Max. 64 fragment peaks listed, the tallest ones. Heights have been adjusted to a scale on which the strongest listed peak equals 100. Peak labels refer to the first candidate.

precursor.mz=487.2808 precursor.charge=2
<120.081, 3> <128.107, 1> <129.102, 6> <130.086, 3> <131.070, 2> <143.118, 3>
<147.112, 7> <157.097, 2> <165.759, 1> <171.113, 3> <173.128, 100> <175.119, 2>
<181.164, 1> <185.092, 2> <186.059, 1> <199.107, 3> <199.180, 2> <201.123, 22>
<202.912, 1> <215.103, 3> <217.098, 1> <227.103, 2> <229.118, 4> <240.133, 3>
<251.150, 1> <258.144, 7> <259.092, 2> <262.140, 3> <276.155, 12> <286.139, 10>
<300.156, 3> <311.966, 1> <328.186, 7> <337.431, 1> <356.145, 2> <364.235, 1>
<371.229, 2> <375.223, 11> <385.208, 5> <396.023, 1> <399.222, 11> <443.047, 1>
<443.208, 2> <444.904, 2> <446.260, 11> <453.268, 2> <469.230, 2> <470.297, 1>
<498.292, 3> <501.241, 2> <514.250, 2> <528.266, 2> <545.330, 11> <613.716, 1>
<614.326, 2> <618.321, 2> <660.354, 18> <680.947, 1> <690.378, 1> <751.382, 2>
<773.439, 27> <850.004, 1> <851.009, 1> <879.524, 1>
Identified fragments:
* 129.102 = y1-H2O+
* 130.086 = y1-NH3+
* 143.118 = internal-VA-CO
* 147.112 = y1+
* 171.113 = internal-VA
* 173.128 = a2+
* 201.123 = b2+
* 215.103 = internal-DV
* 229.118 = internal-LD
* 258.144 = y2-H2O+
* 276.155 = y2+
* 286.139 = internal-DVA
* 300.156 = internal-AVE
* 328.186 = internal-LDV
* 375.223 = y3+
* 385.208 = internal-DVAV
* 399.222 = internal-LDVA
* 446.260 = y4+
* 545.330 = y5+
* 660.354 = y6+
* 773.439 = y7+
Putative peptide: SLLDVAVEK
Assignment confidence: 99%
Modified residues: none | Molecular formula: C43H76N10O15 | Monoisotopic mass: 972.5492 Da | Error: -2.2 ppm | Share of listed intensity explained: 79% | Cleavages seen: 7 of 8 | Observed mass: 972.547 Da

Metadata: The sample derives from Marchantia polymorpha. The proteins were cleaved with trypsin. Instrument and fragmentation method: Orbitrap Exploris 480, HCD.